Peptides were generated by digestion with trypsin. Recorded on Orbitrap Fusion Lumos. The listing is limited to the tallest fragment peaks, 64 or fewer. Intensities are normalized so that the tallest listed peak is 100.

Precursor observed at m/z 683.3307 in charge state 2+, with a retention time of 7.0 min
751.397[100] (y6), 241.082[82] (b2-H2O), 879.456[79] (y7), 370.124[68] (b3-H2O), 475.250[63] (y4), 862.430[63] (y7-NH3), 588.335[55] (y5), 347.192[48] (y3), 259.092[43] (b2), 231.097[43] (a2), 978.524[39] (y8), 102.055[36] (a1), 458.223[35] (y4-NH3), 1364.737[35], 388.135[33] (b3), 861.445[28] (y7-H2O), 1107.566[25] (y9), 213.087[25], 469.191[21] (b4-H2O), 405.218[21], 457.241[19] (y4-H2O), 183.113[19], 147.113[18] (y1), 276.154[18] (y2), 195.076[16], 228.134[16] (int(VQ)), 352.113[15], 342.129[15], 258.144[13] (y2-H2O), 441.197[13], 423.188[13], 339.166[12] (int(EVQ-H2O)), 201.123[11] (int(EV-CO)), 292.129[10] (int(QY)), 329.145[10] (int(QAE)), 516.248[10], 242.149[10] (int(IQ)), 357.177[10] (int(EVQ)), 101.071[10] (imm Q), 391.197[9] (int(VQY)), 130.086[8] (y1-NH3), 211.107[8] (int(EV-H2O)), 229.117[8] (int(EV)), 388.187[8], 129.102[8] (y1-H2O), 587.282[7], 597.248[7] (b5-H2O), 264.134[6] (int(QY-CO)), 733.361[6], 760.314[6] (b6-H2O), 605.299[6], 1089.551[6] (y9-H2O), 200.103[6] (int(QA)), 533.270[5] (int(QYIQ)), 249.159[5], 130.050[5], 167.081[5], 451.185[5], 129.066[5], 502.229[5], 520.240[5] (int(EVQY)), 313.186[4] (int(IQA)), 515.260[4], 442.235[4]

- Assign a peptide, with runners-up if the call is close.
  EEEVQYIQAEK
Estimated confidence: near certain

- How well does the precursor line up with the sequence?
  Error +0.6 ppm vs. calculated m/z 683.3303.

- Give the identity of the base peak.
  The identity of the m/z 751.397 peak is y6: the last 6 residues (YIQAEK), charge 1+.